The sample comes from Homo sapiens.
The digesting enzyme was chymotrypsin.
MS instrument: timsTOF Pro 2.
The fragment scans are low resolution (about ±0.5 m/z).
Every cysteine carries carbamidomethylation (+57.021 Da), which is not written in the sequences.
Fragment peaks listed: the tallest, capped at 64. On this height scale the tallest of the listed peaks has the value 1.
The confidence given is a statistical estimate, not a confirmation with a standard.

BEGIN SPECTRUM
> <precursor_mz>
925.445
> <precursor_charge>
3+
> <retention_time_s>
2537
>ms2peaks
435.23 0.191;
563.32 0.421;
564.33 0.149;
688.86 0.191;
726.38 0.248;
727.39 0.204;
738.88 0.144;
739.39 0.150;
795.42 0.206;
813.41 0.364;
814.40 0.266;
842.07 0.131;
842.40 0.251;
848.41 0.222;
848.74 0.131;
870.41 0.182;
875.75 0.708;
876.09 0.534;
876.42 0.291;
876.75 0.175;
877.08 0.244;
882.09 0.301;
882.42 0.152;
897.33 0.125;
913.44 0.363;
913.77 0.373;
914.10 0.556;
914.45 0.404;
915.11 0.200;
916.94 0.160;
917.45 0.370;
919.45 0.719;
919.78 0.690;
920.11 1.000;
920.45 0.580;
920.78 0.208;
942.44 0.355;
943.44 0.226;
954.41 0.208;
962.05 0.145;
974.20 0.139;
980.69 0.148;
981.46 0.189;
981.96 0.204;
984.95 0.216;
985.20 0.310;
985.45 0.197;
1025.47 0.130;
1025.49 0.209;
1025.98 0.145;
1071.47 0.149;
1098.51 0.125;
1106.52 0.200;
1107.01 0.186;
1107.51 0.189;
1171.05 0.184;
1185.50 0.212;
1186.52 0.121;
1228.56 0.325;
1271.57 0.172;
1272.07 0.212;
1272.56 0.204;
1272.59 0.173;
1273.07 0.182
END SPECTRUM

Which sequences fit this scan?
1. AKTAFDEAIAELDTLNEESYKDSTL (secure)

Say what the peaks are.
435.23 is y4; 563.32 is y5; 726.38 is y6; 813.41 is y7; 942.44 is y8; 1071.47 is y9; 1185.50 is y10; 914.45 is y16++; 738.88 is b14++; 916.94 is b17++; 981.96 is b18++; 1025.47 is b19++; 1106.52 is b20++; 1171.05 is b21++; 1228.56 is b22++; 1272.07 is b23++; 882.09 is b24+++; 795.42 is b15++ or y7-H2O; 919.45 is precursor-H2O+++; 564.33 is y5 iso1; 943.44 is y8 iso1; 1186.52 is y10 iso1